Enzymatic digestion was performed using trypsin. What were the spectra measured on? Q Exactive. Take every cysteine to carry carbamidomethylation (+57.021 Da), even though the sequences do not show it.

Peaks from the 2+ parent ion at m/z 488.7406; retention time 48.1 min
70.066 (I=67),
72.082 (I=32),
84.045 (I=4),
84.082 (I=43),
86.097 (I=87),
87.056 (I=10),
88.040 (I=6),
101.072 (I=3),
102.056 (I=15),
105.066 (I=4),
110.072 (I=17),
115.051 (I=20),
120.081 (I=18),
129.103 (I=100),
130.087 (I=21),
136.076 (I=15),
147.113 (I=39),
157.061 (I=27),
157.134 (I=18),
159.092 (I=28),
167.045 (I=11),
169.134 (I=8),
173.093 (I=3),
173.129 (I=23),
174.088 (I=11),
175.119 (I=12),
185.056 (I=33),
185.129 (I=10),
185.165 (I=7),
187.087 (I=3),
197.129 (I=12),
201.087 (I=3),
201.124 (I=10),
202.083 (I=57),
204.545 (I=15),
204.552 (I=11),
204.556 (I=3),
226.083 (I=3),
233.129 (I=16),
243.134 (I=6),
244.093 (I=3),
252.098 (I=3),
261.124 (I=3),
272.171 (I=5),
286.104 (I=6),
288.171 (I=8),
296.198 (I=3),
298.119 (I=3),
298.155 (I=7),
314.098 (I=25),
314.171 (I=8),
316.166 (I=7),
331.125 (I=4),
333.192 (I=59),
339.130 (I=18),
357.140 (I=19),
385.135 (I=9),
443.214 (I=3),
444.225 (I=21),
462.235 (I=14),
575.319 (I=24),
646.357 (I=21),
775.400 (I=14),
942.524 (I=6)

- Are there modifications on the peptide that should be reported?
  No modifications to list.

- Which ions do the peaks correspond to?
  y_1 (147.113), y_2 (333.192), y_3 (462.235), y_4 (575.319), y_5 (646.357), y_6 (775.400), b_2 (202.083), b_3 (331.125), y_1-H2O (129.103), y_1-NH3 (130.087), y_2-NH3 (316.166), y_3-H2O (444.225), b_2-NH3 (185.056), b_3-NH3 (314.098), b_4-NH3 (385.135), a_2 (174.088), internal AL-CO (157.134), internal EA-CO (173.093), internal AL (185.129), internal EA (201.087), internal NE-H2O (226.083), internal LE (243.134), internal NE (244.093), internal EAL (314.171), internal EALE (443.214), imm(E-H2O) (84.045), imm(K-NH3) (84.082), imm(L/I) (86.097), imm(N) (87.056), imm(E) (102.056), imm(W) (159.092)

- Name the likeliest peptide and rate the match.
  SNEALEWK - 99%

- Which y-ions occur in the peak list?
  y1, y2, y3, y4, y5 and y6.